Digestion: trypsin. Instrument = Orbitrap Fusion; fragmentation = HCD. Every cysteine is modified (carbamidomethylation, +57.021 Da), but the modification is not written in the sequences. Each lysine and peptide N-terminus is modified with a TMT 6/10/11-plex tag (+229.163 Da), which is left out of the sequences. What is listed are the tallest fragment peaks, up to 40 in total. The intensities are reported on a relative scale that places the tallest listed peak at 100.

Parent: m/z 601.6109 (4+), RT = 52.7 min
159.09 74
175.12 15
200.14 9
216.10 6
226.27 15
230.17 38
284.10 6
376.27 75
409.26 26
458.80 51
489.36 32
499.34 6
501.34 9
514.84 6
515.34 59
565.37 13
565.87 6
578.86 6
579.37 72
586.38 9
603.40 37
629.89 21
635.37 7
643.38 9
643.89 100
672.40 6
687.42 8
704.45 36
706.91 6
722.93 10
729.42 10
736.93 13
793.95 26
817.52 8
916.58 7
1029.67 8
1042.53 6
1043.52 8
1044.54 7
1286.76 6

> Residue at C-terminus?
Lysine (K)

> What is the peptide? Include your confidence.
TKEVIQEWNLTNIK
Estimated confidence: 99%

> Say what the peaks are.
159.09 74 immonium W
175.12 15 ?
200.14 9 ?
216.10 6 internal TN
226.27 15 ?
230.17 38 whole tag
284.10 6 ?
376.27 75 y1
409.26 26 b3²⁺
458.80 51 b4²⁺
489.36 32 y2
499.34 6 ?
501.34 9 ?
514.84 6 ?
515.34 59 b5²⁺
565.37 13 ?
565.87 6 ?
578.86 6 ?
579.37 72 b6²⁺
586.38 9 y3-NH3
603.40 37 y3
629.89 21 ?
635.37 7 b7-NH3²⁺
643.38 9 ?
643.89 100 b7²⁺
672.40 6 ?
687.42 8 y4-NH3
704.45 36 y4
706.91 6 ?
722.93 10 ?
729.42 10 ?
736.93 13 b8²⁺
793.95 26 b9²⁺
817.52 8 b3
916.58 7 b4
1029.67 8 b5
1042.53 6 ?
1043.52 8 ?
1044.54 7 ?
1286.76 6 ?

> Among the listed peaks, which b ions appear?
b3, b4, b5, b6, b7, b8 and b9.

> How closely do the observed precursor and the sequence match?
Calc. m/z 601.6108, error +0.1 ppm.

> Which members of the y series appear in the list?
y1, y2, y3 and y4.